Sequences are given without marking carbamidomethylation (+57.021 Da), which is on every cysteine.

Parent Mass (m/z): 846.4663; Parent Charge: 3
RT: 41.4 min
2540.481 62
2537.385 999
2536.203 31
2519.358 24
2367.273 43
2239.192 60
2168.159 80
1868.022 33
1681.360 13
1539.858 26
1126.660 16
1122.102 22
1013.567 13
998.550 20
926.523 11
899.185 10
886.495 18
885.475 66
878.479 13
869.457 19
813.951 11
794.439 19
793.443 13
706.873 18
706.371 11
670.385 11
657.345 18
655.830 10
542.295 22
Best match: IVEIGFEPSAAVVARLLVHSPYIG
How sure: low, 55%
Alternatives: IFPRKSLHFVHSAFSIHWLSK (very low, 10%)
Different peptides fit this precursor.
Neutral mass: 2536.377 Da
Fragment assignments under the best match: b8 at 885.475, y9 at 998.550, y19 2+ at 1013.567, b15 at 1539.858

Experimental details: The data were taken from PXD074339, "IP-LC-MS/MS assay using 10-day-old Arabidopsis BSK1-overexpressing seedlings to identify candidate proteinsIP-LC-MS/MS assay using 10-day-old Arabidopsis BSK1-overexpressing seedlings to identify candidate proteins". The sample material stems from Arabidopsis thaliana. Recorded for this sample: material: seedlings; time: 10 days; extract: anti-GFP immunoprecipitation. The digest was prepared with trypsin. The instrument in this experiment was timsTOF Pro; ions were fragmented by CID.